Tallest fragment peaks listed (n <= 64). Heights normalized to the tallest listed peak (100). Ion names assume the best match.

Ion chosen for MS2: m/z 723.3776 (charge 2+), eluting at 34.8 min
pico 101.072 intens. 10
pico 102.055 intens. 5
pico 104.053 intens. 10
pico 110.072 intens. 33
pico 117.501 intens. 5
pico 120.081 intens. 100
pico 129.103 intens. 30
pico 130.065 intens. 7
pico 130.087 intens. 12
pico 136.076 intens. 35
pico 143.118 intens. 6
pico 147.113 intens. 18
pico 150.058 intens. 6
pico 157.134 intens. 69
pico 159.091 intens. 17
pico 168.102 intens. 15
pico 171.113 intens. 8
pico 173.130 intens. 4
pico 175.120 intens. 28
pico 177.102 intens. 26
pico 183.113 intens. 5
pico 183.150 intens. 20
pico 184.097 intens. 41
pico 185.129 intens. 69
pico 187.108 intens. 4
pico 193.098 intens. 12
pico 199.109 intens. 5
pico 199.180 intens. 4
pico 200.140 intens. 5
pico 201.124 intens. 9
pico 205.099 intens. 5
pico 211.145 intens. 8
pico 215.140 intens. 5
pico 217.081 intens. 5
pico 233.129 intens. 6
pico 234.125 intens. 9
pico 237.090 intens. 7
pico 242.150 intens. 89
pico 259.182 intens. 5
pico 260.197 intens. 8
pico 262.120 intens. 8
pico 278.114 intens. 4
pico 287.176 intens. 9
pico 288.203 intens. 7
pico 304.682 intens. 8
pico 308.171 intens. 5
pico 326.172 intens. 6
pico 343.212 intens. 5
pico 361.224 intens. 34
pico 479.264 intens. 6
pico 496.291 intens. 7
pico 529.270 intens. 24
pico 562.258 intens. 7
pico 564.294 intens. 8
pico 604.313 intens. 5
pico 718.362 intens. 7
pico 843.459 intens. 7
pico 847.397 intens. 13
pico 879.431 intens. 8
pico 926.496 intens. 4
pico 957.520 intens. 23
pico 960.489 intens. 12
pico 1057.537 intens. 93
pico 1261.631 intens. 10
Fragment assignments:
| m/z | ion |
|---|---|
| 150.058 | y1 |
| 237.090 | y2 |
| 562.258 | y4 |
| 718.362 | y5 |
| 847.397 | y6 |
| 960.489 | y7 |
| 1057.537 | y8 |
| 529.270 | y8++ |
| 1261.631 | y10 |
| 185.129 | b2 |
| 242.150 | b3 |
| 157.134 | a2 |
| 143.118 | int. LG-CO |
| 171.113 | int. LG |
| 177.102 | int. GF-CO |
| 183.150 | int. PL-CO |
| 205.099 | int. GF |
| 211.145 | int. PL |
| 326.172 | int. PK(+100.02) |
| 496.291 | int. PLER |
| 102.055 | imm(E) |
| 104.053 | imm(M) |
| 120.081 | imm(F) |
Call: ALGFPLERPK(+100.02)SM
Probability correct: 0.90
Mods: succinylation on K10 | Molecular formula: C65H104N16O19S | Calculated monoisotopic mass: 1444.7384 Da | Bonds covered: 9 of 11 | Neutral mass: 1444.741 Da

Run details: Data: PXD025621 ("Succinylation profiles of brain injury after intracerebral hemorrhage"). Taxon: Mus musculus. The digest was prepared with trypsin. Instrument: Q Exactive HF, HCD.